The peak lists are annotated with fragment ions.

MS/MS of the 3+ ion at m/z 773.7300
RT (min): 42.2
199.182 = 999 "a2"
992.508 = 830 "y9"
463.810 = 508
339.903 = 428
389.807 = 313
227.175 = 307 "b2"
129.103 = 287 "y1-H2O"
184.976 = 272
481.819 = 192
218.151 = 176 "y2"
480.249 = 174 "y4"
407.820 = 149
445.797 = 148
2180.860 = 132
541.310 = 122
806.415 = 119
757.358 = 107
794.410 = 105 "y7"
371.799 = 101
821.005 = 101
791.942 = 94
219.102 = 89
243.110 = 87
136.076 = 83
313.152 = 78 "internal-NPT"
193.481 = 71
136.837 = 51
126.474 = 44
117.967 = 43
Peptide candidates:
* LIGDAAKN[Deamidated]QVAMNPTNTVFDAK | unlikely, 25%
* LIGDAAKNQVAMN[Deamidated]PTNTVFDAK | unlikely, 20%
* LIGDAAKNQ[Deamidated]VAMNPTNTVFDAK | unlikely, 15%
Precursor neutral mass: 2318.168 Da

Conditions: The material is from Homo sapiens. Enzyme used for proteolysis: trypsin. Peptides were fragmented with HCD.